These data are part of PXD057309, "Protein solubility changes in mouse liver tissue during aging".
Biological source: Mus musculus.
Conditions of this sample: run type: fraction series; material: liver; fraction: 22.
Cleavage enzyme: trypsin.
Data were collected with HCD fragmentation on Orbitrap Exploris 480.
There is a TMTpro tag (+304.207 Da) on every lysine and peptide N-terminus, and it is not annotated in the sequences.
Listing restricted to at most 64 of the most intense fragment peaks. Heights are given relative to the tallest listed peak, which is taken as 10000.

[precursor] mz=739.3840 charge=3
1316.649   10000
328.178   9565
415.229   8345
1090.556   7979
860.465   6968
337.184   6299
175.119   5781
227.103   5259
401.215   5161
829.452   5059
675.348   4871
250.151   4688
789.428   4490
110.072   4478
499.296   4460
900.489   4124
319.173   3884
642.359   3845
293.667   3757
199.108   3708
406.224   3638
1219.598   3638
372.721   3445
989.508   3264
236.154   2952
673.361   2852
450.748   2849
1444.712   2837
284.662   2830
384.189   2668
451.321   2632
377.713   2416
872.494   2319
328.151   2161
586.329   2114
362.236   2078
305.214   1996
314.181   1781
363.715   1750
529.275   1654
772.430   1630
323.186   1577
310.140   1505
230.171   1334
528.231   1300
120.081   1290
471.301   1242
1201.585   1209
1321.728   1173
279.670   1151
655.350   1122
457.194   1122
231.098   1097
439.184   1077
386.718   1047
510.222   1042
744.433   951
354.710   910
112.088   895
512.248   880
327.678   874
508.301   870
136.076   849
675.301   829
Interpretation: GHSSVGAPETEAFLQPER - 99%
Calculated mass: 2215.1194 Da
Error: +4.9 ppm
Bonds covered: 16 of 17
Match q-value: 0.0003
Source protein: ATP-binding cassette sub-family C member 6 (Abcc6, Q9R1S7)
Organism: Mus musculus
Stretches of unproven order: P16-E17
Matched peaks:
* 1316.65 = y11
* 328.18 = b4-H2O 2+
* 415.23 = b6 2+
* 1090.56 = y9
* 860.47 = y7
* 337.18 = b4 2+
* 175.12 = y1
* 227.10 = PE internal
* 401.22 = y3
* 829.45 = b6
* 250.15 = b2 2+
* 789.43 = y6
* 110.07 = immonium H
* 499.30 = b2
* 900.49 = b7
* 642.36 = y5
* 293.67 = b3 2+
* 199.11 = PE-CO internal
* 406.22 = b6-H2O 2+
* 1219.60 = y10
* 989.51 = y8
* 673.36 = b4
* 450.75 = b7 2+
* 1444.71 = y13
* 284.66 = b3-H2O 2+
* 384.19 = y3-NH3
* 377.71 = b5-H2O 2+
* 872.49 = a7
* 328.15 = PET internal
* 586.33 = b3
* 362.24 = b1
* 305.21 = whole tag
* 529.28 = y4
* 772.43 = b5
* 310.14 = PET-H2O internal
* 528.23 = PETEA internal
* 120.08 = immonium F
* 471.30 = a2
* 1201.59 = y10-H2O
* 655.35 = b4-H2O
* 457.19 = PETE internal
* 231.10 = ET internal
* 386.72 = b5 2+
* 744.43 = a5
* 112.09 = immonium R-NH3
* 512.25 = y4-NH3
* 675.30 = PETEAF internal